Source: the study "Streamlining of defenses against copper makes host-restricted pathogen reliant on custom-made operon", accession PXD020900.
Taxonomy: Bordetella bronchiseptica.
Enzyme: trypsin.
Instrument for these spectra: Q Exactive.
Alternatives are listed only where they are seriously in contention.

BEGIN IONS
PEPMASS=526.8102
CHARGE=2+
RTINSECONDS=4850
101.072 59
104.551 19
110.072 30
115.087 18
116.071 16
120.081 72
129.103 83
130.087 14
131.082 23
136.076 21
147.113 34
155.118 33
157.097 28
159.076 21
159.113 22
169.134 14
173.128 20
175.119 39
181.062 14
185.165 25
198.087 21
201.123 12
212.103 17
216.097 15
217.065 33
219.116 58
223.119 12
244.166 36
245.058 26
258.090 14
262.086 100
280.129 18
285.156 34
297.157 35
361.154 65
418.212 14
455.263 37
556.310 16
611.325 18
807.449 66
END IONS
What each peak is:
147.113 → y1
244.166 → y2
455.263 → y4
556.310 → y5
157.097 → b2
285.156 → b3
130.087 → y1-NH3
129.103 → a2
101.072 → imm(Q)
Call: GVQVITPNPK (0.99)
PTMs: none; Monoisotopic mass: 1051.6026 Da; Matched intensity: 27%; Bond coverage: 6 of 9; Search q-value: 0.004; Source protein: Sulfate-binding protein (sbp, A0ABR4R9Y7); Protein's organism: Bordetella bronchiseptica; Precursor neutral mass: 1051.606 Da; Residues whose order the peaks leave open: G1-V2, V4-I5, P7-N8